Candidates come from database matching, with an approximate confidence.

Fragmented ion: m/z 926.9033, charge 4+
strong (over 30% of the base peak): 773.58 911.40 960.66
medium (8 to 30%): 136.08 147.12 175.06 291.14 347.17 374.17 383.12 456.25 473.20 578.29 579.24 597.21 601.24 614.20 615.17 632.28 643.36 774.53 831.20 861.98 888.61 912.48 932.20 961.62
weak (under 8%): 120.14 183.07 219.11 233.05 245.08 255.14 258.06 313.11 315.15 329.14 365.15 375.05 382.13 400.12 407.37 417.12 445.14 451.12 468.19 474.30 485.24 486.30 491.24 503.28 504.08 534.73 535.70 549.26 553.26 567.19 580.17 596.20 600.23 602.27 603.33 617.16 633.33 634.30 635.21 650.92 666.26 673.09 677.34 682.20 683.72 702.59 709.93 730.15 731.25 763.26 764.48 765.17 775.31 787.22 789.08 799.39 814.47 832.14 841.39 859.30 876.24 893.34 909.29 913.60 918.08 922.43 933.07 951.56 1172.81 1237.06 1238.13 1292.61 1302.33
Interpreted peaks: [(175.06, "y1 +R"), (491.24, "y4 +GMK"), (578.29, "y5 +S"), (677.34, "y6 +V"), (814.47, "y7 +H"), (911.40, "y8 +P"), (456.25, "y8^2"), (643.36, "y12^2"), (773.58, "y14^2 +PY"), (831.20, "y15^2 +D"), (888.61, "y16^2 +D"), (932.20, "y17^2 +S"), (960.66, "y18^2 +G"), (1237.06, "y23^2"), (417.12, "b5"), (632.28, "b7 +SQ"), (876.24, "b9 +PM(ox)"), (473.20, "y4-H2O"), (255.14, "b3-H2O"), (313.11, "b4-NH3"), (614.20, "b7-H2O"), (245.08, "a3"), (120.14, "imm F"), (136.08, "imm Y"), (633.33, "b7 isotope"), (912.48, "y8 isotope")]
Proposed peptide: QGSGSSQPM(ox)EVQEGYGFGSDDPYSSAEPHVSGMKR (0.99)
PTMs: oxidation on M9 | Chemical formula: C154H230N44O59S2 | Monoisotopic mass: 3703.5791 Da | Precursor mass error: +1.3 ppm | Matched intensity: 49% | Bond coverage: 16 of 34 | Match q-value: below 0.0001 | Protein: Transcription intermediary factor 1-beta (Trim28, Q62318) | Position in protein: 436-470 | Protein's organism: Mus musculus | Observed mass: 3703.584 Da

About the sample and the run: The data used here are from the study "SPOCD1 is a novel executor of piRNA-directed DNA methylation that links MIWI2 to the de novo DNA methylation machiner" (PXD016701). Source species: Mus musculus. Conditions of this sample: material: foetal testis; time: embryonic day 16.5; genotype: wild type; treatment: benzonase; extract: anti-HA immunoprecipitation. Protease: trypsin. Fragment spectra were generated by HCD and measured on Orbitrap Fusion Lumos. Fragments were measured at unit resolution, so match them within 0.5 m/z.